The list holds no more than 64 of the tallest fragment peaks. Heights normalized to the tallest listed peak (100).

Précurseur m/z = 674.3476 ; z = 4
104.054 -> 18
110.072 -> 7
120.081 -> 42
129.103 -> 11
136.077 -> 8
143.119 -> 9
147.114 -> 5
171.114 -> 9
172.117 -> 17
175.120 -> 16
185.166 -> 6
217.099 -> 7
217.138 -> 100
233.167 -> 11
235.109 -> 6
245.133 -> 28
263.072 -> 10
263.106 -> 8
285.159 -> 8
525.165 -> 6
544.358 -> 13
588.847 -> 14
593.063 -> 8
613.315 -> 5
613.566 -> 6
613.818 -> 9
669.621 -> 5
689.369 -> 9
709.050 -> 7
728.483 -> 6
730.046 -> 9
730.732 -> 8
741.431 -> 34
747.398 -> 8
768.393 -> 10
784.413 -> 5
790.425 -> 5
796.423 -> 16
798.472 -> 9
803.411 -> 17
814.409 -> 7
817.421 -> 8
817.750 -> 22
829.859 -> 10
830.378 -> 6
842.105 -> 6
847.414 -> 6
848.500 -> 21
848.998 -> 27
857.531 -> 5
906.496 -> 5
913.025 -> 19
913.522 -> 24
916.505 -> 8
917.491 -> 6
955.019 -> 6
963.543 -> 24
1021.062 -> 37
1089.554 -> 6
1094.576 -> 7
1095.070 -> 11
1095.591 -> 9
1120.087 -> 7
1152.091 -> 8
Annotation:
  175.120 y1
  544.358 y4
  728.483 y6
  857.531 y7
  741.431 y12++
  848.500 y14++
  913.025 y15++
  963.543 y16++
  1021.062 y17++
  1094.576 y18++
  730.046 y18+++
  1152.091 y19++
  768.393 y19+++
  817.421 y20+++
  613.315 y20++++
  245.133 b2
  955.019 y16-NH3++
  1120.087 y19-CH4SO++
  217.138 a2
  235.109 internal FD-CO
  263.072 internal DM(+15.99)
  263.106 internal FD
  525.165 internal FDM(+15.99)D
  104.054 M immonium
  120.081 F immonium
  613.566 y20++++ isotope
  613.818 y20++++ 2nd isotope
  817.750 y20+++ isotope
  848.998 y14++ isotope
  913.522 y15++ isotope
  1095.070 y18++ isotope
Interpretation: MIFDM(+15.99)DTETLPREELEALQLKR
Confidence: 99%
Could also be: none close
PTMs: oxidation on M5
Error: +7.7 ppm
Matched intensity: 67%
Bond coverage: 12 of 21
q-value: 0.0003
Residues whose order the peaks leave open: M1-I2, T9-L10, P11-L15, A17-L18, Q19-K21

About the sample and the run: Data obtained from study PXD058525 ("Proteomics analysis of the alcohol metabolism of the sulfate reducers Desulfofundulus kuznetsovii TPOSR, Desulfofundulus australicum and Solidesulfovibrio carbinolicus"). Sample conditions: material: cells; genotype: wild type; treatment: electron donor: methanol; dose: 20 mM; medium: sulfate basal medium with cobalt and vitamin B12; time: mid-exponential phase. Protease for the digest: trypsin. Peptides were fragmented with HCD and the spectra were recorded on Orbitrap Exploris 480.